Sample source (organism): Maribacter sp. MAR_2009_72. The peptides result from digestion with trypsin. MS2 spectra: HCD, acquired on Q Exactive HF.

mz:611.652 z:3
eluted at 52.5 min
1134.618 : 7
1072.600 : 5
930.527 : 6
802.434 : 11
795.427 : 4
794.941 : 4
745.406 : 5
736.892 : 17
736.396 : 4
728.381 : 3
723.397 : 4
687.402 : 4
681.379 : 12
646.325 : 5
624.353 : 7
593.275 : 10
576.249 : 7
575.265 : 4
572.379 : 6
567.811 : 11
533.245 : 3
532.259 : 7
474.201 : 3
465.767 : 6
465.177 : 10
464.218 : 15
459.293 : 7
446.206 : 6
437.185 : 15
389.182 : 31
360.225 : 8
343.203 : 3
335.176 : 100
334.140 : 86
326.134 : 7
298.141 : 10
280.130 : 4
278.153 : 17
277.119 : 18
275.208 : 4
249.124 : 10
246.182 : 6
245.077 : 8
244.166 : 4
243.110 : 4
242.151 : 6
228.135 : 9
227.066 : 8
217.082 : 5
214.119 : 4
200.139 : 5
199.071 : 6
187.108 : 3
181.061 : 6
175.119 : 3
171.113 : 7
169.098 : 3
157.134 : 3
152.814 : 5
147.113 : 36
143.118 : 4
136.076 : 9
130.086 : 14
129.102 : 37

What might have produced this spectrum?
1. EDVQNLGFKDDIVNVK	high

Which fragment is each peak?
147.113	y1
246.182	y2
360.225	y3
459.293	y4
572.379	y5
687.402	y6
802.434	y7
930.527	y8
465.767	y8²⁺
1134.618	y10
567.811	y10²⁺
624.353	y11²⁺
681.379	y12²⁺
745.406	y13²⁺
794.941	y14²⁺
245.077	b2
129.102	y1-H2O
130.086	y1-NH3
736.396	y13-H2O²⁺
736.892	y13-NH3²⁺
227.066	b2-H2O
326.134	b3-H2O
217.082	a2

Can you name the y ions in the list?
y1, y2, y3, y4, y5, y6, y7, y8, y10, y11, y12, y13 and y14.